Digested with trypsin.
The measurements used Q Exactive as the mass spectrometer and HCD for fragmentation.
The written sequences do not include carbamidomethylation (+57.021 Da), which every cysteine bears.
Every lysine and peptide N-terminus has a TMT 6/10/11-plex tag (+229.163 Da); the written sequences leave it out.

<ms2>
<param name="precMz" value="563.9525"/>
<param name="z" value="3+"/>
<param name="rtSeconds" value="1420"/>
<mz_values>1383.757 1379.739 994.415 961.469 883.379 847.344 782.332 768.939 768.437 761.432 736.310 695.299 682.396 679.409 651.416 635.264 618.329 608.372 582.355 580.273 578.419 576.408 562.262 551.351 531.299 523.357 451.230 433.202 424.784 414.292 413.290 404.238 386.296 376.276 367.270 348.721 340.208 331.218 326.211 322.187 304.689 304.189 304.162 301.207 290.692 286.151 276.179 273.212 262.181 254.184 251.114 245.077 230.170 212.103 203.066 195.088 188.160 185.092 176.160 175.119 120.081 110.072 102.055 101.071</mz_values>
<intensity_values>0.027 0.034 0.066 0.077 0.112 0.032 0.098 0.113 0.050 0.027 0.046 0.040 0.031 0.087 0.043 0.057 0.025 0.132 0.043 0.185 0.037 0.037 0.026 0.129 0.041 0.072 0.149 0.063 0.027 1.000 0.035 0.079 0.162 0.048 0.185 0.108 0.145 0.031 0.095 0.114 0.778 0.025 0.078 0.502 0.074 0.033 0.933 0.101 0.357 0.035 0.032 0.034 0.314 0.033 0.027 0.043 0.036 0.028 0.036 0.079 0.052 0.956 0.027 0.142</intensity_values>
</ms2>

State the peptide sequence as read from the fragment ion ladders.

A precursor at m/z 563.9525 with charge 3+ means a neutral mass of 1688.836 Da.

We read the y series from the C-terminus, starting from water plus a proton (19.018):
y2 322.187: +303.169 = a mass that would fit F + R
y3 451.230: +129.043 = E
y4 580.273: +129.043 = E
y5 695.299: +115.026 = D
y6 782.332: +87.033 = S
y7 883.379: +101.047 = T
From the final y ion to the whole peptide (MH+): 806.46 = an unassigned stretch

b series | from N-terminus | start H+ (1.007):
b1 301.207: +300.200 = A with the terminal +229.16
b2 414.292: +113.085 = L/I
b3 551.351: +137.059 = H
b4 608.372: +57.021 = G
b5 679.409: +71.037 = A

From b 679.409, y 883.379 and the neutral mass: 128.06 = Q

Result: ALHGAQTSDEE[gap 303.169], incomplete where a mass is shown. L is written for L/I.

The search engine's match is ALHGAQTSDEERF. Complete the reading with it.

- RF: calculated 303.170, observed 303.169
The whole peptide comes to 1688.832 Da, against 1688.836 measured.

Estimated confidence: confident
Peak annotations:
101.071 → Imm-Q
102.055 → Imm-E
110.072 → Imm-H
120.081 → Imm-F
195.088 → internal-HG
203.066 → internal-SD
230.170 → tag ion
245.077 → internal-DE
273.212 → a1
276.179 → b3^2+
286.151 → internal-ER
301.207 → b1
304.689 → b4^2+
322.187 → y2
340.208 → b5^2+
386.296 → a2
404.238 → b6^2+
414.292 → b2
451.230 → y3
523.357 → a3
551.351 → b3
562.262 → y4-H2O
580.273 → y4
608.372 → b4
651.416 → a5
679.409 → b5
695.299 → y5
782.332 → y6
883.379 → y7
994.415 → y8-NH3